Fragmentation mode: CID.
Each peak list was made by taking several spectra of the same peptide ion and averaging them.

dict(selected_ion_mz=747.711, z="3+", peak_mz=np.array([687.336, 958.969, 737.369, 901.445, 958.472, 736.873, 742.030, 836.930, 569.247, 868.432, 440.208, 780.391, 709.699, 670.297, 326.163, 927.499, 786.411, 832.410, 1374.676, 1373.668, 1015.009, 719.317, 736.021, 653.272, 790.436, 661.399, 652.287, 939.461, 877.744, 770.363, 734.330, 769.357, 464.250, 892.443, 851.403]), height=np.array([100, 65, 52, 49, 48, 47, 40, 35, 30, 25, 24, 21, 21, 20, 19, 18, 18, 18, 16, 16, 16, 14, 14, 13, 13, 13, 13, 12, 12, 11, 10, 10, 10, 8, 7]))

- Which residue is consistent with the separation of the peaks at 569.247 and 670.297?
  The separation is 101.050, consistent with threonine (T) at residue mass 101.048.

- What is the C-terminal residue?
  Residue: leucine or isoleucine (L/I).

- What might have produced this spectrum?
  DPLNETVVPEGYHEYLRPL (very high, 99%)

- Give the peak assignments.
  b3 = 326.163 | b4 = 440.208 | y7++ = 464.250 | b5 = 569.247 | b6-H2O = 652.287 | b6-NH3 = 653.272 | y5 = 661.399 | b6 = 670.297 | y11++ = 687.336 | y12++ = 736.873 | y12++ 13C = 737.369 | precursor-NH3+++ = 742.030 | b7 = 769.357 | y13++ = 786.411 | y6 = 790.436 | y14++ = 836.930 | b8-NH3 = 851.403 | b8 = 868.432 | y15-H2O++ = 892.443 | y15++ = 901.445 | y7 = 927.499 | y16++ = 958.472 | y16++ 13C = 958.969 | y17++ = 1015.009 | y11 = 1373.668 | y11 13C = 1374.676

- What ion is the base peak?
  The signal at m/z 687.336 corresponds to y11++, namely the last 11 residues (PEGYHEYLRPL), charge 2+.

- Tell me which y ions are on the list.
  y5, y6, y7, y11, y12, y13, y14, y15, y16 and y17.

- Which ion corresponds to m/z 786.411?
  Identity of m/z 786.411: y13++ - the last 13 residues (VVPEGYHEYLRPL), charge 2+.

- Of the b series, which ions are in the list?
  b3, b4, b5, b6, b7 and b8.